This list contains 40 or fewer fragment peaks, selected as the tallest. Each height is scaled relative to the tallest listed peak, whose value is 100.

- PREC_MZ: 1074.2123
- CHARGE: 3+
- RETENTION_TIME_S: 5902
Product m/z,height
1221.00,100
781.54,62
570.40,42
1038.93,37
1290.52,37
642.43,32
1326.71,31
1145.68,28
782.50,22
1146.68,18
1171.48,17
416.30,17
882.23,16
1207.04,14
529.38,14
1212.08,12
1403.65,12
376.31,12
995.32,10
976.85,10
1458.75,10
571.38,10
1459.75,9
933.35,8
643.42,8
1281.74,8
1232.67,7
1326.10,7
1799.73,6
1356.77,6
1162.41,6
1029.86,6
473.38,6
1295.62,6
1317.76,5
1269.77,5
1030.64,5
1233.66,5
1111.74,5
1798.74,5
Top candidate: (tmt)-ADLIPYQDSPEGPDHSSASSGVPNPPK(tmt)
Posterior probability: 0.99
Mods: a TMT 6/10/11-plex tag on the N-terminus and a TMT 6/10/11-plex tag on K27
Molecular formula: C135[13C]8H220N34[15N]2O48
Monoisotopic mass: 3219.6090 Da
Share of listed intensity explained: 85%
Protein match: General transcription factor 3C polypeptide 2 (GTF3C2, Q8WUA4)
Species: Homo sapiens
Peak assignments: 376.31 y1, 416.30 b2, 473.38 y2, 529.38 b3, 570.40 y3, 571.38 y3+i, 642.43 b4, 643.42 b4+i, 781.54 y5, 782.50 y5+i, 882.23 y16²⁺, 933.35 b15²⁺, 976.85 b16²⁺, 995.32 y18²⁺, 1030.64 b7, 1038.93 y19²⁺, 1111.74 y9, 1145.68 b8, 1146.68 b8+i, 1171.48 b21²⁺, 1221.00 b22²⁺, 1232.67 b9, 1233.66 b9+i, 1269.77 y11, 1290.52 y23²⁺, 1326.10 b24²⁺, 1356.77 y12, 1403.65 y25²⁺, 1458.75 b11, 1459.75 b11+i

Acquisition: Material from Homo sapiens was analysed. Sample details: run type: fraction series; strain: Jurkat; material: cells; health: T-cell acute lymphoblastic leukemia cell line; time: 4 hours; tmt channels: vehicle (DMSO) x3, ALV1 1 µM, ALV2 1 µM; fraction: 9. The digest was prepared with trypsin. Instrument: Orbitrap Fusion Lumos; fragmentation: CID. Fragment tolerance: 0.5 m/z.